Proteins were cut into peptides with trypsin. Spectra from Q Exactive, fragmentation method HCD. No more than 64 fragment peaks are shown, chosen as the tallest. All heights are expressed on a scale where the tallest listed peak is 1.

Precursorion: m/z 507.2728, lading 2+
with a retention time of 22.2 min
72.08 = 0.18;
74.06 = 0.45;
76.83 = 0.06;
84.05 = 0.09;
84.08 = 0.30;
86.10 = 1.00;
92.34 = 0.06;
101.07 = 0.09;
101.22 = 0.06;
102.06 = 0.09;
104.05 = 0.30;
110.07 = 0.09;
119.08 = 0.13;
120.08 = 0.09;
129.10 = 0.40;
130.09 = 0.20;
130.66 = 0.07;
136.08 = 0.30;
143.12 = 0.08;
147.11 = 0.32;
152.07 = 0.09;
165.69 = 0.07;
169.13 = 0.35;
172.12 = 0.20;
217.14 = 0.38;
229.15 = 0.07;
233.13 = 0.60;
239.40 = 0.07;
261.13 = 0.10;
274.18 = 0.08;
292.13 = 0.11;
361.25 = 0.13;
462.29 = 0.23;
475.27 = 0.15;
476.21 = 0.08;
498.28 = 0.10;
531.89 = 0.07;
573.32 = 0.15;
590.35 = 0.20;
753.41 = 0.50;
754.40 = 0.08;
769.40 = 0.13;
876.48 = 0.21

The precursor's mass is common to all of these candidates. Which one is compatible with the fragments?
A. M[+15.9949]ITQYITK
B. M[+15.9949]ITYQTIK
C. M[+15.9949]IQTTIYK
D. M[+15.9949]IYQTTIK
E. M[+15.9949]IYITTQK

Select D (M[+15.9949]IYQTTIK).

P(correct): 0.99
What each peak is: 74.06 immonium T; 84.05 immonium Q-NH3; 84.08 immonium K-NH3; 86.10 immonium L/I; 101.07 immonium Q; 104.05 immonium M; 129.10 y1-H2O; 130.09 y1-NH3; 136.08 immonium Y; 147.11 y1; 233.13 a2; 261.13 b2; 292.13 int. YQ; 361.25 y3; 462.29 y4; 475.27 p-CH4SO++; 573.32 y5-NH3; 590.35 y5; 753.41 y6